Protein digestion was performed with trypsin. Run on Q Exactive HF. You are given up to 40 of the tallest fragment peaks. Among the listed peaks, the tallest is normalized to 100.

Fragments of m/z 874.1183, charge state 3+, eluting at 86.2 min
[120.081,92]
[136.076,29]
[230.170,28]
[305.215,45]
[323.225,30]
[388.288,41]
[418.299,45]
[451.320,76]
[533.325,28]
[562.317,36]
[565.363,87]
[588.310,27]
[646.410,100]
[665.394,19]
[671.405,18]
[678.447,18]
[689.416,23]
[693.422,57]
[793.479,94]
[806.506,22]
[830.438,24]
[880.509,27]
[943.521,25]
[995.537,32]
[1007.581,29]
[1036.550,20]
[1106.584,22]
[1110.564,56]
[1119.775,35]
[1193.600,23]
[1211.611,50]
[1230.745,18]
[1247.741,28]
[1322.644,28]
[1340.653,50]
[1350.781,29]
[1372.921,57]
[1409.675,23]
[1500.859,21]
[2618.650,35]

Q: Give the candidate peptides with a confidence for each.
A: [TMTpro]-DLLFSDDTEC[Carbamidomethyl]LSNLQNK[TMTpro] - firm

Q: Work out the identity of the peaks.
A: immonium F = 120.081, intact tag = 305.215, y(1) = 451.320, b(2) = 533.325, y(2) = 565.363, b(3) = 646.410, y(3) = 693.422, b(4) = 793.479, y(4) = 806.506, b(5) = 880.509, b(6) = 995.537, y(6) = 1007.581, b(7) = 1110.564, b(8)-H2O = 1193.600, b(8) = 1211.611, b(9)-H2O = 1322.644, b(9) = 1340.653

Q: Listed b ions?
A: b2, b3, b4, b5, b6, b7, b8 and b9.

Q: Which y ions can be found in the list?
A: y1, y2, y3, y4 and y6.